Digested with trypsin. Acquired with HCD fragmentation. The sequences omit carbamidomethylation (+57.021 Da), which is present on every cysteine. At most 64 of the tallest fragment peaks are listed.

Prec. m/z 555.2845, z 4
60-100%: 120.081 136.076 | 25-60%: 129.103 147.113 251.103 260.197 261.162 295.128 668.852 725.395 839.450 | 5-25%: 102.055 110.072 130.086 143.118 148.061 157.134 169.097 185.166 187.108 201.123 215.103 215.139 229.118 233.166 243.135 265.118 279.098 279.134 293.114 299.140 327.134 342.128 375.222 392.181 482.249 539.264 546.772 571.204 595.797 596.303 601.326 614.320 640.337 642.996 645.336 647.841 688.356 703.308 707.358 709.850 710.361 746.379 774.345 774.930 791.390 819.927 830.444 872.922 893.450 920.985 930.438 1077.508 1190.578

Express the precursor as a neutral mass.
With 1.00728 as the proton mass, (m/z − 1.00728) × 4 = 2217.109 Da.

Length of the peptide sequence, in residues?
Peptide length = 19 residues.

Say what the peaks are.
147.113 (y1) | 260.197 (y2) | 375.222 (y3) | 601.326 (y5) | 688.356 (y6) | 640.337 (y11++) | 668.852 (y12++) | 725.395 (y13++) | 774.930 (y14++) | 839.450 (y15++) | 920.985 (y16++) | 614.320 (y16+++) | 215.103 (b2) | 129.103 (y1-H2O) | 130.086 (y1-NH3) | 830.444 (y15-H2O++) | 187.108 (a2) | 201.123 (int(EV-CO)) | 229.118 (int(EV)) | 251.103 (int(DY-CO)) | 265.118 (int(YE-CO)) | 279.098 (int(DY)) | 293.114 (int(YE)) | 299.140 (int(YY-CO)) | 327.134 (int(YY)) | 342.128 (int(PED)) | 392.181 (int(YEV)) | 571.204 (int(DYYE)) | 102.055 (immonium E) | 110.072 (immonium H) | 136.076 (immonium Y)

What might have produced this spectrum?
VDYYEVLGVQRHASPEDIK (confident)

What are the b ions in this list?
b2.

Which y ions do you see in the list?
y1, y2, y3, y5, y6, y11, y12, y13, y14, y15 and y16.

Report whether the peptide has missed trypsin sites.
1 found, after R11.

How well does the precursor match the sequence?
Calculated m/z: 555.2839; error: +1.0 ppm.